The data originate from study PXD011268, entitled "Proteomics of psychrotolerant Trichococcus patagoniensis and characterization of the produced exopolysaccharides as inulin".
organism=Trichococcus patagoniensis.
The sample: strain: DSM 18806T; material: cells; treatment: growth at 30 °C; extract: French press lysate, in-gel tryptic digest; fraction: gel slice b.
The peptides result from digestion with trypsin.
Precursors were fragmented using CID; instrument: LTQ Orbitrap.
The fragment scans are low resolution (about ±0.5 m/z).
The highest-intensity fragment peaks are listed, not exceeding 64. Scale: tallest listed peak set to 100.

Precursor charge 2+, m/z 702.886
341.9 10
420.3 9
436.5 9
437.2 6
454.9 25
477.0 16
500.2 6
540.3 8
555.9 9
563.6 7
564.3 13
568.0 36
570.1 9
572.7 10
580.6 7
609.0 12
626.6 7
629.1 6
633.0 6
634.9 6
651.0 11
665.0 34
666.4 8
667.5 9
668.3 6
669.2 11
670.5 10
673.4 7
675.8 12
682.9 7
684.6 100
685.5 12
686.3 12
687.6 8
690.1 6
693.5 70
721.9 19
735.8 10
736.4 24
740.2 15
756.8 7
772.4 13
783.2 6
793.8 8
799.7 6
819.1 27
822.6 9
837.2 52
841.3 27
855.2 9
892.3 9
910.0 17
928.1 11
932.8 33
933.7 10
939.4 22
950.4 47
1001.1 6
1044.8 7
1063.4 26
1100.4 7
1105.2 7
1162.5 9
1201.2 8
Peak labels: 477.0 is y(5), 665.0 is y(7) +TS, 837.2 is y(9) +TA, 950.4 is y(10) +L, 1063.4 is y(11) +I, 1162.5 is y(12) +V, 341.9 is b(3) +EIV, 454.9 is b(4) +I, 568.0 is b(5) +L, 669.2 is b(6) +T, 740.2 is b(7) +A, 841.3 is b(8) +T, 1100.4 is b(11) +SGD, 437.2 is b(4)-18, 651.0 is b(6)-18, 540.3 is a(5), 693.5 is precursor-18^2
Top candidate: EIVILTATSGDTGK, probability 99%
Monoisotopic mass: 1403.7508 Da
Cleavages seen: 9 of 13
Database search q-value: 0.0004
Neutral mass: 1403.757 Da
Residues the ladder does not order: E1-I2, G10-D11, T12-K14